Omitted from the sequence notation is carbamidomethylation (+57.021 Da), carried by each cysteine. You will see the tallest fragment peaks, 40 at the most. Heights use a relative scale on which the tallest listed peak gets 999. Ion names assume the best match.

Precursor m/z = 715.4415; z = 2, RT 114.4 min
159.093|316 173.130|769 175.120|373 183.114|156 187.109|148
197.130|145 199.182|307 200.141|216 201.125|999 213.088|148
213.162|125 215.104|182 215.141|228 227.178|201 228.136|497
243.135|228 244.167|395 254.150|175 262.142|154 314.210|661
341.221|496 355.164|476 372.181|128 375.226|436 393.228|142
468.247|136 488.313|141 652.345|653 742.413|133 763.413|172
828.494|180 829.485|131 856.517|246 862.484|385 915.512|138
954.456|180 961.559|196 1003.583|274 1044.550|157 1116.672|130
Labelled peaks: 244.17 -> y2; 856.52 -> y8; 1003.58 -> y9; 1116.67 -> y10; 201.13 -> b2; 314.21 -> b3; 183.11 -> b2-H2O; 173.13 -> a2
Putative peptide: SILIFGIVETLPK (0.90)
PTMs: none
Formula: C69H116N14O18
Calculated mass: 1428.8592 Da
Precursor error: +6.5 ppm
Matched intensity: 32%
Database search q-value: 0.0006
Residues the ladder does not order: S1-I2, G6-L11, P12-K13

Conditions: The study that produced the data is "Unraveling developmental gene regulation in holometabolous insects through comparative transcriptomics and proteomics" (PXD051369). Species sampled: Bombyx mori. The sample: material: whole animal; time: egg, freshly laid (white); stage: egg. Protease for the digest: trypsin. Instrument: Orbitrap Exploris 480 (fragmentation by HCD).